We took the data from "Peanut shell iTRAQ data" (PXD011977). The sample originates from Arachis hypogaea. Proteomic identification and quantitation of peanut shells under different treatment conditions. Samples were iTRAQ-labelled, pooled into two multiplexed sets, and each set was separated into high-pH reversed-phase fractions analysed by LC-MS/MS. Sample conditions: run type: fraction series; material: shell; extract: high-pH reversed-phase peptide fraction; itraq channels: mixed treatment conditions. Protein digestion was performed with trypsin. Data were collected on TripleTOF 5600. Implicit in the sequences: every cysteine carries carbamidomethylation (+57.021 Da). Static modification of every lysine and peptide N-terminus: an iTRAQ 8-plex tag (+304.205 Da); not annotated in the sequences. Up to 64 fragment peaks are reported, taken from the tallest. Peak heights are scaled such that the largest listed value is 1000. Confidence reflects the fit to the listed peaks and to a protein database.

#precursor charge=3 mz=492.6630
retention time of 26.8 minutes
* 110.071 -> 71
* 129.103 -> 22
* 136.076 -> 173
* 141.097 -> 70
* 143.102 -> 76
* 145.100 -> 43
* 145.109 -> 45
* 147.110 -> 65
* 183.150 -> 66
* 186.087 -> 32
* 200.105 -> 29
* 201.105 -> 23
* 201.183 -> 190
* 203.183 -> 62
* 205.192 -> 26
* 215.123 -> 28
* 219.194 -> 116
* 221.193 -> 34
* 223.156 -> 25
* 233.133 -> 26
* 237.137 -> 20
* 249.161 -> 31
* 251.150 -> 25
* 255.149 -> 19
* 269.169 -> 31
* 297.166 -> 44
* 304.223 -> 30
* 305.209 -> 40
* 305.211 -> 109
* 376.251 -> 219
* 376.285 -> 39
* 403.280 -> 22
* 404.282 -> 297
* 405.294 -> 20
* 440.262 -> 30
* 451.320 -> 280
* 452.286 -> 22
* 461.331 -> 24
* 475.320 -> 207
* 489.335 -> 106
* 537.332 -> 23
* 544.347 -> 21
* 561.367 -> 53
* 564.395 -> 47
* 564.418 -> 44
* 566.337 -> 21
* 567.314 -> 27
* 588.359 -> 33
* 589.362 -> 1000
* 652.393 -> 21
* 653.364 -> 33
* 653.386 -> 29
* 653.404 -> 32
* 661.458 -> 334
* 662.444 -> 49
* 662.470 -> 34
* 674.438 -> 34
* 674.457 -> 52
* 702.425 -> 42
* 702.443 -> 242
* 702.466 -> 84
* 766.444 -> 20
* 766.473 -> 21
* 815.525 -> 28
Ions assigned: 186.087 [int(AN)], 305.211 [tag ion], 376.285 [a1], 404.282 [b1], 451.320 [y1], 475.320 [b2], 561.367 [a3], 564.395 [y2], 589.362 [b3], 661.458 [y3], 702.443 [b4], 815.525 [b5]
Putative IDs: {"VANIIPLK": "near certain"}
PTMs: only the fixed ones
Monoisotopic mass: 1474.9697 Da
Intensity explained: 52%
Bonds covered: 7 of 7
Neutral mass: 1474.967 Da